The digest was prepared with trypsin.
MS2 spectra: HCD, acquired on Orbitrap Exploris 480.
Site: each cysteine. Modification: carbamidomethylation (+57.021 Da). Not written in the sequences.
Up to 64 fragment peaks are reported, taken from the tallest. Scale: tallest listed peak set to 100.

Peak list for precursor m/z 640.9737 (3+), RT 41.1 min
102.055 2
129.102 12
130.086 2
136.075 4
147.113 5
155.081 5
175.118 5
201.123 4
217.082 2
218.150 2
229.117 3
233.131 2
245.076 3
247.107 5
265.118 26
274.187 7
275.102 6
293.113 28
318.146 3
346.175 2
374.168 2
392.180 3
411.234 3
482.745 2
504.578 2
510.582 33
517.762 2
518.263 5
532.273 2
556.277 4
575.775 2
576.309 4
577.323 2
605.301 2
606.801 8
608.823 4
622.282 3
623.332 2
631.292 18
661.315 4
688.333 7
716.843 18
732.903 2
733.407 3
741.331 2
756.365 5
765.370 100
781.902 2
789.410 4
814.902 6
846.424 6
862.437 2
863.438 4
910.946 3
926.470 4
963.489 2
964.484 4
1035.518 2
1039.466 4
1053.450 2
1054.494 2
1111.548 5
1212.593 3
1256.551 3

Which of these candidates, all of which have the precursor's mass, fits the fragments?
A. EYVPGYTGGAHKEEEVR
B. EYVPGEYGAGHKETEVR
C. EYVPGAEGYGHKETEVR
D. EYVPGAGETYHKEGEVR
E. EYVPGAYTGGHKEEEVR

A, sequence EYVPGYTGGAHKEEEVR. Compare the matched b and y ions: 16 for A, 8 for B, 8 for C, 8 for D and 12 for E.

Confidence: 0.99
Identified fragments:
175.118  y_1+
274.187  y_2+
532.273  y_4+
661.315  y_5+
789.410  y_6+
926.470  y_7+
1111.548  y_10+
556.277  y_10++
1212.593  y_11+
606.801  y_11++
688.333  y_12++
716.843  y_13++
765.370  y_14++
510.582  y_14+++
814.902  y_15++
293.113  b_2+
392.180  b_3+
756.365  y_14-H2O++
275.102  b_2-H2O+
374.168  b_3-H2O+
102.055  a_1+
265.118  a_2+
155.081  internal-PG
201.123  internal-EV-CO
229.117  internal-EV
318.146  internal-PGY
136.075  imm(Y)